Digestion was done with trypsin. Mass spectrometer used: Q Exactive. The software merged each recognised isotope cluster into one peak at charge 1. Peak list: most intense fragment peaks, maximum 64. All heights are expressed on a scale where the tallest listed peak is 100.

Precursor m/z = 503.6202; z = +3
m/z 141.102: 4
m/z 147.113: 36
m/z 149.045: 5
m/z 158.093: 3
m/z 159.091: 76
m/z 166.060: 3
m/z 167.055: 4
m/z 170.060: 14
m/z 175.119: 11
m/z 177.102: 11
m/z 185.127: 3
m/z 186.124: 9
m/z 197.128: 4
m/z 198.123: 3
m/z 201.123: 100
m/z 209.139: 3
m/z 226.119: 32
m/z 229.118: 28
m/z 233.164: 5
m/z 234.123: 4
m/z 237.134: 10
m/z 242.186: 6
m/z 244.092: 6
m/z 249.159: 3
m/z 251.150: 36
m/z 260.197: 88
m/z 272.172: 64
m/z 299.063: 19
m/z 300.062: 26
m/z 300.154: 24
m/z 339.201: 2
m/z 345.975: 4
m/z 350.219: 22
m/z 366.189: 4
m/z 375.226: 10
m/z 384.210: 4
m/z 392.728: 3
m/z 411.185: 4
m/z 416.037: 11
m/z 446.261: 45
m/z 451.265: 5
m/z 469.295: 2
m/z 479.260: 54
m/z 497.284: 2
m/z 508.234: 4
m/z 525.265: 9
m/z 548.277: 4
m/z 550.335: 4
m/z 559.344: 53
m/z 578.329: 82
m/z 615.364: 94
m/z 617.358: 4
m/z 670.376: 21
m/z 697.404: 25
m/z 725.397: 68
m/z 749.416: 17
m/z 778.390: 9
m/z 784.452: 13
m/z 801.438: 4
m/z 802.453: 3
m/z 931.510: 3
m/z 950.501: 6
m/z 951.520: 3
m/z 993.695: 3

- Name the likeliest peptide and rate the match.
  - DILHVFPQIADLK | 99%

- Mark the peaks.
  147.113  y1
185.127  int. IA
198.123  int. PQ-CO
201.123  a2
209.139  int. HV-CO
226.119  int. PQ
229.118  b2
237.134  int. HV
242.186  y2-H2O
251.150  int. LH
260.197  y2
300.154  int. IAD
339.201  int. PQI
350.219  int. LHV
375.226  y3
392.728  y7²⁺
446.261  y4
451.265  a4
479.260  b4
497.284  int. LHVF
525.265  int. PQIAD
550.335  a5
559.344  y5
578.329  b5
670.376  y6-NH3
697.404  a6
725.397  b6
784.452  y7
950.501  b8

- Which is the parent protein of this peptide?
  Uncharacterized protein ZK1098.2 (ZK1098.2, P34601), residues 389 to 401.

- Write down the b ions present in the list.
  b2, b4, b5, b6 and b8.

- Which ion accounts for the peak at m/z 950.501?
  At m/z 950.501: b8, corresponding to the first 8 residues (DILHVFPQ), charge 1+.